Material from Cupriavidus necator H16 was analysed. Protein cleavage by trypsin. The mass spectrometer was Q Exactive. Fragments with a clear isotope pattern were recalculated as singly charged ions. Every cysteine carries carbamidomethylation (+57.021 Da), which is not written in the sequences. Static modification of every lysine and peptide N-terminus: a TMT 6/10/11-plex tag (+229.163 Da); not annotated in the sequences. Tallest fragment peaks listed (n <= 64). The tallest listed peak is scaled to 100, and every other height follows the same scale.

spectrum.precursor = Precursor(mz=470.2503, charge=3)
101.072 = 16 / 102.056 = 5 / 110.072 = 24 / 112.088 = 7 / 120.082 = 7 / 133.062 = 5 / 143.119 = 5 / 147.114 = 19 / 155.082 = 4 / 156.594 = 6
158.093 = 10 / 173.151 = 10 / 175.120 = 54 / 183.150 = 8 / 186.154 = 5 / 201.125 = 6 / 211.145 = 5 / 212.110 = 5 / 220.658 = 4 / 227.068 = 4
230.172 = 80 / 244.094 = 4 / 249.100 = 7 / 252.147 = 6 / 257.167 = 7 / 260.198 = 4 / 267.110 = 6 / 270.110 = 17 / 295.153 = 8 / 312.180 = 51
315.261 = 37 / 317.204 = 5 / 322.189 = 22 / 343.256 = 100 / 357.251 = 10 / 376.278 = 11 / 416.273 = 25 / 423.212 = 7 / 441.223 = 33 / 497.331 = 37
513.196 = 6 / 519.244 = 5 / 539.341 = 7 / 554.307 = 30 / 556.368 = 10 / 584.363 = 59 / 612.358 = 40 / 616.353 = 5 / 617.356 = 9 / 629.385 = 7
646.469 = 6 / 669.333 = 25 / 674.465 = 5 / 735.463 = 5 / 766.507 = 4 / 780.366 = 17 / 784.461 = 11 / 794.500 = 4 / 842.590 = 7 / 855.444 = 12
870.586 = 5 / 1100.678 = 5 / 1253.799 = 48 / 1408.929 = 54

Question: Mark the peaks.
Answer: 175.120 y1 +R, 312.180 y2 +H, 156.594 y2(2+), 441.223 y3 +E, 554.307 y4 +I, 669.333 y5 +D, 343.256 b1 +I, 497.331 b3 +PG, 612.358 b4 +D, 855.444 b6 +QD, 158.093 y1-17, 295.153 y2-17, 423.212 y3-18, 212.110 y3-18(2+), 780.366 y6-17, 315.261 a1, 584.363 a4, 155.082 int(PG), 244.094 int(DQ), 249.100 int(EH-18), 267.110 int(EH), 270.110 int(PGD), 513.196 int(PGDQD), 101.072 Q immonium, 102.056 E immonium, 110.072 H immonium, 112.088 R-17 immonium, 230.172 cleaved tag

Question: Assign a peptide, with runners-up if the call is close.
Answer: {"IPGDQDIEHR": 0.99}

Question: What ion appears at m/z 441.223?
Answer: That's y3 at m/z 441.223, in other words the last 3 residues (EHR), charge 1+.

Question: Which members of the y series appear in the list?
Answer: y1, y2, y3, y4 and y5.